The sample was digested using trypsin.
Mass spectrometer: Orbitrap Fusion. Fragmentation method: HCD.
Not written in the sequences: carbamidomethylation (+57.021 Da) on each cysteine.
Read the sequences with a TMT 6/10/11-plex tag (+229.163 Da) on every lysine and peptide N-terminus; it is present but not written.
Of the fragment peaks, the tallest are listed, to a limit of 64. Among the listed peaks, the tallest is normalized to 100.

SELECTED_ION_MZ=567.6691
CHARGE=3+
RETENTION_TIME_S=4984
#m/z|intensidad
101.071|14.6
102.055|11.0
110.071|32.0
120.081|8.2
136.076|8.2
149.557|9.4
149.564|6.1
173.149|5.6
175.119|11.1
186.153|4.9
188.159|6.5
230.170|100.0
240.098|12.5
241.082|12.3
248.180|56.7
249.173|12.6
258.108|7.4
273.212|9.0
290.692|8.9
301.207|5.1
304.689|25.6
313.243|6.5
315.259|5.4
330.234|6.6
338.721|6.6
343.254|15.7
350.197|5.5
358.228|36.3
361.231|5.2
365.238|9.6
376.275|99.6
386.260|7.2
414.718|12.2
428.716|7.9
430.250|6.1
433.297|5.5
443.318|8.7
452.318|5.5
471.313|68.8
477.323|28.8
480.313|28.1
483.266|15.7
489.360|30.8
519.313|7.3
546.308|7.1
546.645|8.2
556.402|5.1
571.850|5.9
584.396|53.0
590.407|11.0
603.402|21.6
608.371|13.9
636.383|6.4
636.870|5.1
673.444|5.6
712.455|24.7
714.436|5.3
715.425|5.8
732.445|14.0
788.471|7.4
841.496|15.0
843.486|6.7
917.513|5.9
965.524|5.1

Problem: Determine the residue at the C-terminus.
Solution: Lysine, i.e. K.

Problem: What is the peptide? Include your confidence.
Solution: {"QLLQEQENLK": "high, 99%"}

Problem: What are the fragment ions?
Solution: immonium Q = 101.07, immonium E = 102.06, cleaved tag = 230.17, a1 = 330.23, b1 = 358.23, y1 = 376.28, a2 = 443.32, b2 = 471.31, y2 = 489.36, a3 = 556.40, b3 = 584.40, y3 = 603.40, b4 = 712.46, y4-H2O = 714.44, y4 = 732.45, b5 = 841.50